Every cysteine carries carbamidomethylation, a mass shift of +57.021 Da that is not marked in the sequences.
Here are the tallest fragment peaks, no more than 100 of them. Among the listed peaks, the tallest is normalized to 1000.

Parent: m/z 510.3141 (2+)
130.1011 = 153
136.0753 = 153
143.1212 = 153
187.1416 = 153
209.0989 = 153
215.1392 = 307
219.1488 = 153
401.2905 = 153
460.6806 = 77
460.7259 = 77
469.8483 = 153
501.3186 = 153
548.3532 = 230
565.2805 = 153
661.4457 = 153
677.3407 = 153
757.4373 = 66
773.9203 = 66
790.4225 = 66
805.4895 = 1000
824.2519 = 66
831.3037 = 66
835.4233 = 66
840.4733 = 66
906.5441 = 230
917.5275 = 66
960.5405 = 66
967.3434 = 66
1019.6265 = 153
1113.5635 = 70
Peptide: LTGSLFLLR
Confidence in the match: near certain
PTMs: none
Molecular formula: C48H82N12O12
Calculated mass: 1018.6175 Da
Precursor error: -3.8 ppm
Matched intensity: 55%
Bond coverage: 5 of 8
Precursor neutral mass: 1018.614 Da
Stretches of unproven order: G3-S4, L7-R9
Fragment assignments:
a2 187.1416
b2 215.1392
y3 401.2905
prec-H2O²⁺ 501.3186
y4 548.3532
y5 661.4457
y7 805.4895
y8 906.5441
prec 1019.6265

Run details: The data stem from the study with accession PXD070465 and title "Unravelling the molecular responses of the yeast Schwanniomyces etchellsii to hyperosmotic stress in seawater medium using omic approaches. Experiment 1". Sample details: organism: Schwanniomyces etchellsii; strain: CECT 11406; material: yeast cells. The protease used was trypsin. Instrument used: TripleTOF 6600+.